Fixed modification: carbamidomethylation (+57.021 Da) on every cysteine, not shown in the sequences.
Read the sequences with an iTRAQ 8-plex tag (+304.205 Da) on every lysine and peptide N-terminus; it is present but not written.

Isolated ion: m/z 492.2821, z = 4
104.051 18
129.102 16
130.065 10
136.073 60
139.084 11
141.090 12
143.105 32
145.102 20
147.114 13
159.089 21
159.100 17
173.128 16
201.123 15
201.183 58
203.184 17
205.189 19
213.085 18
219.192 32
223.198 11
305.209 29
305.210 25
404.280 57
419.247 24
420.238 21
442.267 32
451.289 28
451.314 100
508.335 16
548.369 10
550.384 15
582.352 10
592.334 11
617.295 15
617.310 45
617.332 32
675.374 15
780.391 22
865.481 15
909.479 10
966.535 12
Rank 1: VMGTFSTVTSTVK
Confidence: high
Mods: only the fixed ones; Chemical formula: C73[13C]14H148N20[15N]2O26S; Calculated monoisotopic mass: 1965.1066 Da; Protein: SRP54-type proteins GTP-binding domain-containing protein (SRPRA, A0ABI7Z0A7); Position in protein: 375-387; Stretches of unproven order: M2-G3, T4-T11
Annotated peaks: 104.051 = M immonium, 305.210 = intact tag, 404.280 = b1, 451.314 = y1, 550.384 = y2, 592.334 = b3, 675.374 = b4-H2O, 909.479 = b6-H2O

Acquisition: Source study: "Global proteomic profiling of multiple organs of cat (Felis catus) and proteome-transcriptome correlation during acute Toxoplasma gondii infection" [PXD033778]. The specimen is from Felis catus. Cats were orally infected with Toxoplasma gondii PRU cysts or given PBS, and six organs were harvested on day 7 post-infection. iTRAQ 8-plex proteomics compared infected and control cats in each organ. Sample details: time: 7 days post-infection. The protein sample was treated with trypsin for digestion. The instrument in this experiment was TripleTOF 5600.